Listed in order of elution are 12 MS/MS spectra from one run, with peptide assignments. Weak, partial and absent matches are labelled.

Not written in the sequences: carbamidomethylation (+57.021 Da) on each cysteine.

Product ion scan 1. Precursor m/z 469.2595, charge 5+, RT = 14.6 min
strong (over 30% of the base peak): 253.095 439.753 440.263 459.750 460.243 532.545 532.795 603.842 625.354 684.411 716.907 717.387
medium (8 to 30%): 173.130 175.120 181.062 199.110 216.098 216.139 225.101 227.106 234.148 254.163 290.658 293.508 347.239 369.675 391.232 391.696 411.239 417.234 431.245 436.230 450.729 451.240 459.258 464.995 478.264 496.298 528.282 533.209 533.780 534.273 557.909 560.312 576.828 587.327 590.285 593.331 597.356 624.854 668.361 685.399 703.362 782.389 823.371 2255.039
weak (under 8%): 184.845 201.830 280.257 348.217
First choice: SQPRPESKPESQIPPQRPQR (almost certain)
Organism: Homo sapiens; Observed mass: 2341.261 Da
Peak identities: 175.12 is y(1); 216.10 is b(2); 293.51 is y(7)^3; 391.23 is y(6)^2; 391.70 is b(7)^2; 431.25 is y(7)-NH3^2; 439.75 is y(7)^2; 451.24 is b(4)-H2O; 478.26 is y(12)^3; 496.30 is y(8)^2; 560.31 is y(9)^2; 603.84 is y(10)^2; 668.36 is y(11)^2; 782.39 is b(7)

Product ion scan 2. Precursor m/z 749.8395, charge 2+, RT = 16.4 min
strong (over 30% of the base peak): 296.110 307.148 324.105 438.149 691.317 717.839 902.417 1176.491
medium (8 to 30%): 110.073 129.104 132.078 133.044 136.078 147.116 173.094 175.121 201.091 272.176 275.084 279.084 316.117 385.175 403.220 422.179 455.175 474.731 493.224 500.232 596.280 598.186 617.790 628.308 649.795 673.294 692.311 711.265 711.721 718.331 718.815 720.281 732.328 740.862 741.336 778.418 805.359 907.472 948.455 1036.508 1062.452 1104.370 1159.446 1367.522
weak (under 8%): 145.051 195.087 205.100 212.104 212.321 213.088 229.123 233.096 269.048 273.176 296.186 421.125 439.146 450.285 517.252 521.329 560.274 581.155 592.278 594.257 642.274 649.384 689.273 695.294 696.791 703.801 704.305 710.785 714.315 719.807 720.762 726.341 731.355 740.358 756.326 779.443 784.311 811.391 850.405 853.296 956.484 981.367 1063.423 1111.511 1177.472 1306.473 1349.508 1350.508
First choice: AEDM[Oxidation]EEEQAFKR (highly likely)
Organism: Homo sapiens; Observed mass: 1497.664 Da
Peak identities: 173.09 is a(2); 175.12 is y(1); 201.09 is b(2); 316.12 is b(3); 450.29 is y(3); 521.33 is y(4); 592.28 is y(9)^2; 617.79 is y(10)-CH4SO^2; 649.38 is y(5); 649.80 is y(10)^2; 714.32 is y(11)^2; 717.84 is precursor-CH4SO^2; 778.42 is y(6); 907.47 is y(7); 1036.51 is y(8)

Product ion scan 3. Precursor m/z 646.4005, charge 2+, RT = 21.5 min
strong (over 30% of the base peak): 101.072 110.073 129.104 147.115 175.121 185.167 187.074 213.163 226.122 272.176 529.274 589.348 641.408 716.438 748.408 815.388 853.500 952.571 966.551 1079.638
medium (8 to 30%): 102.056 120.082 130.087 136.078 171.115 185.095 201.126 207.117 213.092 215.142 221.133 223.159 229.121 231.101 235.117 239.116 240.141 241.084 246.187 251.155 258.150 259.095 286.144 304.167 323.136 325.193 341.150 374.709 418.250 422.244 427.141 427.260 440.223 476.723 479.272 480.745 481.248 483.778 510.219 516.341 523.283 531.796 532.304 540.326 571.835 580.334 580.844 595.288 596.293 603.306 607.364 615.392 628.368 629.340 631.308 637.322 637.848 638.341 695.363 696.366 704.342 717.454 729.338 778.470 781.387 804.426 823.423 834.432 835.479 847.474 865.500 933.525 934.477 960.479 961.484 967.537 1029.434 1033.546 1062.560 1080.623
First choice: IVITSHPGQIVK (almost certain)
Organism: Homo sapiens; Observed mass: 1290.786 Da
Peak identities: 101.07 is immonium Q; 110.07 is immonium H; 129.10 is y(1)-H2O; 130.09 is y(1)-NH3; 147.12 is y(1); 185.17 is a(2); 213.16 is b(2); 246.19 is y(2); 483.78 is y(9)^2; 540.33 is y(10)^2; 580.84 is y(11)-H2O^2; 641.41 is y(6); 778.47 is y(7); 865.50 is y(8); 933.53 is b(9); 966.55 is y(9); 1079.64 is y(10)

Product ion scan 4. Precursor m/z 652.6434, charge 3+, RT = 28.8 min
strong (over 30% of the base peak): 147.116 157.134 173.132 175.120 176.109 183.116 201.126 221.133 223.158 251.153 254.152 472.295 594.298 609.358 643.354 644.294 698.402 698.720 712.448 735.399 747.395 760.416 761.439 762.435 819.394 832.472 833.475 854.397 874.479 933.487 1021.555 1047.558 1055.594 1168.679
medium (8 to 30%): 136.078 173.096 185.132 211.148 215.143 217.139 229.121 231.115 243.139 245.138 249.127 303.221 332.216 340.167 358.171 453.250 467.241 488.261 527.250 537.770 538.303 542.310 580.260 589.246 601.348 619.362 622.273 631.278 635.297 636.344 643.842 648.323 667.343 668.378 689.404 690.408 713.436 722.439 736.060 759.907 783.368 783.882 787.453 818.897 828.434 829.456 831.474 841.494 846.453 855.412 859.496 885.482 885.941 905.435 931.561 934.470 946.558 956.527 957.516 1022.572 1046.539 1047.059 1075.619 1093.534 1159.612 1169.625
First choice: FTAACCSHFSSVLAQNR (highly likely)
Organism: Homo sapiens; Observed mass: 1954.908 Da
Peak identities: 175.12 is y(1); 221.13 is a(2); 231.12 is b(2)-H2O; 249.13 is b(2); 488.26 is y(4); 601.35 is y(5); 783.37 is y(13)^2; 787.45 is y(7); 854.40 is y(15)^2; 874.48 is y(8); 1021.56 is y(9)

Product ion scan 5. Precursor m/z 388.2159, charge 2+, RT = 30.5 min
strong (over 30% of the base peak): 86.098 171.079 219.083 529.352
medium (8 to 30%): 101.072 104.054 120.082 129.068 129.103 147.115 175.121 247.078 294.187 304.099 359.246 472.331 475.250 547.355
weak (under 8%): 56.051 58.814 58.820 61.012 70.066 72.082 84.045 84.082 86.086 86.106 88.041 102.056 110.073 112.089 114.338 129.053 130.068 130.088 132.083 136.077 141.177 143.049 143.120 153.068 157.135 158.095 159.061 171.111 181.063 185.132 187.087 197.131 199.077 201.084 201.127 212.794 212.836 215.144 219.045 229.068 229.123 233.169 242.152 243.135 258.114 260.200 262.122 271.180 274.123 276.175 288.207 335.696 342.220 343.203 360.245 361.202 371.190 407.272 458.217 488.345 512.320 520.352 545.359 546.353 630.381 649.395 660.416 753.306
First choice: DMGIAIR (almost certain)
Organism: Homo sapiens; Observed mass: 774.417 Da
Peak identities: 86.10 is immonium L/I; 88.04 is a(1); 104.05 is immonium M; 112.09 is immonium R-NH3; 157.14 is internal IA-CO; 158.10 is y(1)-NH3; 175.12 is y(1); 185.13 is internal IA; 219.08 is a(2); 229.07 is b(2)-H2O; 242.15 is internal GIA; 247.08 is b(2); 271.18 is y(2)-NH3; 288.21 is y(2); 304.10 is b(3); 342.22 is y(3)-NH3; 359.25 is y(3); 472.33 is y(4); 512.32 is y(5)-NH3; 529.35 is y(5)

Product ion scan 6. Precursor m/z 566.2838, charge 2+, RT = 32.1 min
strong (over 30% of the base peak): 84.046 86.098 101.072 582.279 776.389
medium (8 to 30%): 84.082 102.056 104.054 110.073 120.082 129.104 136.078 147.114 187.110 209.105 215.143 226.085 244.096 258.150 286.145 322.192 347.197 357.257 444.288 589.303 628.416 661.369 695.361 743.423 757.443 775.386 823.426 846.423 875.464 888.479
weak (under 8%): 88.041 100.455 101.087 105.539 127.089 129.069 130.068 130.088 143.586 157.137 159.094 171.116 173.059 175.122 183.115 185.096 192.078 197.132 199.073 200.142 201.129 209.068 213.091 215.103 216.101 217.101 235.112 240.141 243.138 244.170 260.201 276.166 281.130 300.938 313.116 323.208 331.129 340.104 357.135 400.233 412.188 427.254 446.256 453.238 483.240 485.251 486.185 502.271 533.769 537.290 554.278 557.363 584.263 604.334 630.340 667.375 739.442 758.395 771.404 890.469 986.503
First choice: DGIAWSPETR (highly likely)
Organism: Homo sapiens; Observed mass: 1130.553 Da
Peak identities: 84.05 is immonium E-H2O; 86.10 is immonium L/I; 88.04 is a(1); 102.06 is immonium E; 159.09 is immonium W; 173.06 is b(2); 175.12 is y(1); 258.15 is a(3); 286.15 is b(3); 502.27 is y(4); 589.30 is y(5); 775.39 is y(6); 846.42 is y(7)

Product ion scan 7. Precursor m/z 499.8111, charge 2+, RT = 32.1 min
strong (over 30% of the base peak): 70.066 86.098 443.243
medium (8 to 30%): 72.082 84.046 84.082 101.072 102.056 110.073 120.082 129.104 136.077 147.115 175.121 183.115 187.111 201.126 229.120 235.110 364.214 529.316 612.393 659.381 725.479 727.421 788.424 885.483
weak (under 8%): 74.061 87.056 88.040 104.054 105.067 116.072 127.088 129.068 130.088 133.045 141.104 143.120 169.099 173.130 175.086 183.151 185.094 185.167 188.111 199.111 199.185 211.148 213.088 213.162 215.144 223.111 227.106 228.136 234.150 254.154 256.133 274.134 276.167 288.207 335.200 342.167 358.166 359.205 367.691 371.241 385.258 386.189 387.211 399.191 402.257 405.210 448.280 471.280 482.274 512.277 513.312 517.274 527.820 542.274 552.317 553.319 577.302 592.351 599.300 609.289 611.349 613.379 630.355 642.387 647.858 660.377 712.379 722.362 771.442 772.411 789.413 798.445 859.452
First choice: SSVLVQPLR (more likely than not)
Observed mass: 997.608 Da
Peak identities: 70.07 is immonium P; 72.08 is immonium V; 84.05 is immonium Q-NH3; 86.10 is immonium L/I; 101.07 is immonium Q; 175.12 is y(1); 256.13 is b(3)-H2O; 274.13 is b(3); 288.21 is y(2); 385.26 is y(3); 513.31 is y(4); 612.39 is y(5); 725.48 is y(6)

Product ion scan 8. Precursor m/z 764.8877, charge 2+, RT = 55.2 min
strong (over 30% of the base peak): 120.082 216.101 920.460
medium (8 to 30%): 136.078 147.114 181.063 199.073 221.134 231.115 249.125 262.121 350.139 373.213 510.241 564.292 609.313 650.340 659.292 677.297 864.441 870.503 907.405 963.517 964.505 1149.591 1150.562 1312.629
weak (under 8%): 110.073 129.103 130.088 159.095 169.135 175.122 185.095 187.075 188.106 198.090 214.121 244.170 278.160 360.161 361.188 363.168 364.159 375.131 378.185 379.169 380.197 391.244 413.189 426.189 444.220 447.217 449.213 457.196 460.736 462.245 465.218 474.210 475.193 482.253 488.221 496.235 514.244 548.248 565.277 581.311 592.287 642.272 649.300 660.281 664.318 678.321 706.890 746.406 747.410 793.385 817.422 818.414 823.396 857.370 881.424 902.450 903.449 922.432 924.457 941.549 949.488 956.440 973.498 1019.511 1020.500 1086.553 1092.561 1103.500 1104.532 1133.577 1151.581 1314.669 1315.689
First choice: FTFNVPGSGNTYPK (almost certain)
Organism: Homo sapiens; Observed mass: 1527.761 Da
Peak identities: 120.08 is immonium F; 129.10 is y(1)-H2O; 130.09 is y(1)-NH3; 136.08 is immonium Y; 147.11 is y(1); 221.13 is a(2); 231.12 is b(2)-H2O; 244.17 is y(2); 249.13 is b(2); 363.17 is internal TFN; 378.19 is b(3)-H2O; 379.17 is internal NTY; 460.74 is y(9)^2; 510.24 is b(4); 592.29 is b(5)-NH3; 609.31 is b(5); 823.40 is y(8); 902.45 is y(9)-H2O; 903.45 is y(9)-NH3; 920.46 is y(9); 1019.51 is y(10); 1104.53 is b(11)-H2O; 1133.58 is y(11)

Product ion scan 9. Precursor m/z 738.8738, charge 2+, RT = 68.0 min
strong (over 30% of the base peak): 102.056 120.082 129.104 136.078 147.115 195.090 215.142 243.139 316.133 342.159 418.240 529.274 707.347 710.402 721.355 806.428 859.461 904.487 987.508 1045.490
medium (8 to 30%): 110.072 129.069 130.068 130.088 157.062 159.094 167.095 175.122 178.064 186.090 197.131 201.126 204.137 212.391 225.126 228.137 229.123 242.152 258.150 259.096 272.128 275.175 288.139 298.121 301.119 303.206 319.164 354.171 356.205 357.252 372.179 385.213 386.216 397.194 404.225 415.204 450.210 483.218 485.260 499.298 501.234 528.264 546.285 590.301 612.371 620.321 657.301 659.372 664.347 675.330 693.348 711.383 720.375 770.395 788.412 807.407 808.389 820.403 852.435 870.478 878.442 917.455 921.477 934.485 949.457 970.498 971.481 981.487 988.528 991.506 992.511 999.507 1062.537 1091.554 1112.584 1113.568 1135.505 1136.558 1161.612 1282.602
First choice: EWVQQVSGLMDGK (almost certain)
Organism: Homo sapiens; Observed mass: 1475.733 Da
Peak identities: 102.06 is a(1); 129.10 is y(1)-H2O; 130.09 is y(1)-NH3; 147.12 is y(1); 159.09 is immonium W; 204.14 is y(2); 258.15 is internal SGL; 288.14 is a(2); 298.12 is b(2)-H2O; 316.13 is b(2); 319.16 is y(3); 397.19 is b(3)-H2O; 415.20 is b(3); 450.21 is y(4); 620.32 is y(6); 707.35 is y(7); 770.40 is b(6); 788.41 is y(8)-H2O; 806.43 is y(8); 917.46 is y(9)-NH3; 934.49 is y(9); 1062.54 is y(10); 1161.61 is y(11)

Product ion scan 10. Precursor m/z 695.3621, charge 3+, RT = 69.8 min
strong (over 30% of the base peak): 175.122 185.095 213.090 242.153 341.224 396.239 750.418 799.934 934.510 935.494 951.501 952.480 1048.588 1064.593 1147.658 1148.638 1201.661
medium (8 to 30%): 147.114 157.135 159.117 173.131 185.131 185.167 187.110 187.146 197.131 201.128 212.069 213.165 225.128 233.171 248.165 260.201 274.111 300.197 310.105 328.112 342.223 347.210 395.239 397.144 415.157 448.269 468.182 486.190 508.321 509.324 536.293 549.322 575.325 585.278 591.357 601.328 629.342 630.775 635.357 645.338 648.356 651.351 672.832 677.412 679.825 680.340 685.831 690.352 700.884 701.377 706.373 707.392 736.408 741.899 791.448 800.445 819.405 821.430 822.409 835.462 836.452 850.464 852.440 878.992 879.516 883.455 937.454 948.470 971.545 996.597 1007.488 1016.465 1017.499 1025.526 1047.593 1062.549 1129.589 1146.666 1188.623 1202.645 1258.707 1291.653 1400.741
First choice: DPDSAVVAQHLTNTVFVDR (almost certain)
Organism: Homo sapiens; Observed mass: 2083.064 Da
Peak identities: 175.12 is y(1); 185.10 is a(2); 213.09 is b(2); 310.11 is b(3)-H2O; 328.11 is b(3); 341.22 is internal AVVA; 397.14 is b(4)-H2O; 415.16 is b(4); 468.18 is b(5)-H2O; 486.19 is b(5); 536.29 is y(4); 601.33 is y(10)^2; 635.36 is y(5); 700.88 is y(12)^2; 736.41 is y(6); 741.90 is y(13)-NH3^2; 750.42 is y(13)^2; 799.93 is y(14)^2; 835.46 is y(15)^2; 850.46 is y(7); 878.99 is y(16)^2; 951.50 is y(8); 1064.59 is y(9); 1201.66 is y(10); 1400.74 is y(12)

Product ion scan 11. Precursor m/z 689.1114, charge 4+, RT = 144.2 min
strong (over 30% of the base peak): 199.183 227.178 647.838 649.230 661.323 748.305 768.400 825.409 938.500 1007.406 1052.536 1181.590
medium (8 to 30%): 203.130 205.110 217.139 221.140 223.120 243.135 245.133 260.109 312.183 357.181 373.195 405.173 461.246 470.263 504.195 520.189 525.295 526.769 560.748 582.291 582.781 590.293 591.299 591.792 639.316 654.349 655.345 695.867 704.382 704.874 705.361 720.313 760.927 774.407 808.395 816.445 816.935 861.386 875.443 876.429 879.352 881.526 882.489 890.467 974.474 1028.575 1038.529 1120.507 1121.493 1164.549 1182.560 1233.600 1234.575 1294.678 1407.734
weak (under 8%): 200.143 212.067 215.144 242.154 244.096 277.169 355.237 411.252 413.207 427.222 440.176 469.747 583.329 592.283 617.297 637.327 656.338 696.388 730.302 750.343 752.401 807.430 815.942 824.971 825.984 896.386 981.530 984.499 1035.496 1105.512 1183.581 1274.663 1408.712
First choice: IIPFCDEVMQLLLENLGNENVHR (almost certain)
Organism: Homo sapiens; Observed mass: 2752.416 Da
Peak identities: 199.18 is a(2); 227.18 is b(2); 312.18 is y(2); 355.24 is internal QLL; 357.18 is internal LEN; 373.20 is internal MQL; 411.25 is y(3); 413.21 is y(7)^2; 469.75 is y(8)^2; 470.26 is internal LLEN; 520.19 is internal PFCD; 525.30 is y(4); 526.77 is y(9)^2; 582.29 is y(10)-H2O^2; 582.78 is y(10)-NH3^2; 591.30 is y(10)^2; 639.32 is y(11)-NH3^2; 647.84 is y(11)^2; 654.35 is y(5); 695.87 is y(12)-NH3^2; 704.38 is y(12)^2; 748.31 is internal PFCDEV; 752.40 is y(13)-NH3^2; 760.93 is y(13)^2; 808.40 is y(7)-NH3; 815.94 is y(14)-H2O^2; 816.45 is y(14)-NH3^2; 825.41 is y(7); 890.47 is y(15)^2; 938.50 is y(8); 974.47 is b(8); 1035.50 is y(9)-NH3; 1052.54 is y(9); 1105.51 is b(9); 1164.55 is y(10)-NH3; 1181.59 is y(10); 1233.60 is b(10); 1294.68 is y(11); 1407.73 is y(12)

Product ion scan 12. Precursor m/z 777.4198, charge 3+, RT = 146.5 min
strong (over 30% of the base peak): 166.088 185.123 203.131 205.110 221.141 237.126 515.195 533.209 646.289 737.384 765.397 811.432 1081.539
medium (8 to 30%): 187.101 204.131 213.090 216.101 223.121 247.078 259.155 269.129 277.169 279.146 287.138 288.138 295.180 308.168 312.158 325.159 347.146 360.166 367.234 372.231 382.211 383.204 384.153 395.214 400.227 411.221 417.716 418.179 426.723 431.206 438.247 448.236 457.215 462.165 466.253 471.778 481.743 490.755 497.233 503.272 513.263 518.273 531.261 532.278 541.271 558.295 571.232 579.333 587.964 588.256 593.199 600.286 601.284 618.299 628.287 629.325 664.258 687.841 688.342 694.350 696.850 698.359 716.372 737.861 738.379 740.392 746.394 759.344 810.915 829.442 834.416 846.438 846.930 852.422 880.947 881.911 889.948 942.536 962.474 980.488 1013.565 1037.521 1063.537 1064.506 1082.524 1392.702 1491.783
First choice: GIHSAIDASQTPDVVFASILAAF (highly likely)
Organism: Homo sapiens; Observed mass: 2329.238 Da
Peak identities: 166.09 is y(1); 237.13 is y(2); 269.13 is internal ASQ-H2O; 287.14 is internal ASQ; 308.17 is b(3); 312.16 is internal PDV; 383.20 is b(8)^2; 395.21 is b(4); 417.72 is b(9)-H2O^2; 426.72 is b(9)^2; 438.25 is a(5); 448.24 is b(5)-H2O; 466.25 is b(5); 481.74 is b(10)-H2O^2; 490.76 is b(10)^2; 532.28 is b(11)-H2O^2; 541.27 is b(11)^2; 558.30 is internal PDVVF; 579.33 is b(6); 687.84 is b(14)-H2O^2; 688.34 is b(14)-NH3^2; 694.35 is b(7); 696.85 is b(14)^2; 737.38 is b(15)-H2O^2; 737.86 is b(15)-NH3^2; 746.39 is b(15)^2; 765.40 is b(8); 810.92 is b(16)-H2O^2; 834.42 is b(9)-H2O; 846.44 is b(17)-H2O^2; 846.93 is b(17)-NH3^2; 852.42 is b(9); 889.95 is b(18)-H2O^2; 962.47 is b(10)-H2O; 980.49 is b(10); 1063.54 is b(11)-H2O; 1064.51 is b(11)-NH3; 1081.54 is b(11); 1392.70 is b(14); 1491.78 is b(15)

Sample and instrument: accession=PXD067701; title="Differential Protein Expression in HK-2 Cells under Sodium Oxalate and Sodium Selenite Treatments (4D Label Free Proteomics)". Species of origin: Homo sapiens. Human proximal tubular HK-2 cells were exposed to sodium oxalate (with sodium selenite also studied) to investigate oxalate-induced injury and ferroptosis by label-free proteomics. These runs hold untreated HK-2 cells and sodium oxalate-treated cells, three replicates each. Recorded for this sample: strain: HK-2; material: cells; treatment: sodium oxalate. enzyme=trypsin. The instrument in this experiment was Q Exactive; ions were fragmented by HCD.